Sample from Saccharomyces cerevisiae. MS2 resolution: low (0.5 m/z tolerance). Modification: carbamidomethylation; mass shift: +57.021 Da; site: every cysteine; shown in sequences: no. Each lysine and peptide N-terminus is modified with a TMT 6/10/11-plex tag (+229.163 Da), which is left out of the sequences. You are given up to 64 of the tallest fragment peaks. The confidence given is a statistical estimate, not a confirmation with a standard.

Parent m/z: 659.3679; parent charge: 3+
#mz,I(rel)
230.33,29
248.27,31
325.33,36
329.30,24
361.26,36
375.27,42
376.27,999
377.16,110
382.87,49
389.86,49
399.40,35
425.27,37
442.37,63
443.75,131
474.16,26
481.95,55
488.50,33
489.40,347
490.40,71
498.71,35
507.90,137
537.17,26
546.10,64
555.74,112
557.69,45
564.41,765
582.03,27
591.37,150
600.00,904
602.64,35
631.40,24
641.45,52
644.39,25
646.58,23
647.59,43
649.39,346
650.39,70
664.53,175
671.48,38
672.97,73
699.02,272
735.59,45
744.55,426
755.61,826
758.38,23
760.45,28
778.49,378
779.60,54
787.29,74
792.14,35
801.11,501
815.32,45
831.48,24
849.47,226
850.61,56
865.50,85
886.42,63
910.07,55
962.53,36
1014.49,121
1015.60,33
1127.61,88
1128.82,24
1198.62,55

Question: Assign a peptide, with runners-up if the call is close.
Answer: VIDNSGAQLAECIK (very high)

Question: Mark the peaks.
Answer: 376.27 (y1); 489.40 (y2); 649.39 (y3); 325.33 (y3^2); 778.49 (y4); 389.86 (y4^2); 849.47 (y5); 962.53 (y6); 329.30 (b1); 442.37 (b2); 671.48 (b4); 758.38 (b5); 886.42 (b7); 443.75 (b7^2); 1014.49 (b8); 507.90 (b8^2); 1127.61 (b9); 564.41 (b9^2); 1198.62 (b10); 600.00 (b10^2); 664.53 (b11^2); 744.55 (b12^2); 801.11 (b13^2); 631.40 (y3-18); 760.45 (y4-18); 831.48 (y5-18); 555.74 (b9-18^2 or b9-17^2); 377.16 (y1 isotope); 490.40 (y2 isotope); 650.39 (y3 isotope); 779.60 (y4 isotope); 850.61 (y5 isotope); 1015.60 (b8 isotope)

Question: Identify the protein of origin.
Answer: Large ribosomal subunit protein uL14m (MRPL38, P35996), residues 10 to 23.

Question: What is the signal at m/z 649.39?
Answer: The ion y3 gives the peak at m/z 649.39; it corresponds to the last 3 residues (CIK), charge 1+.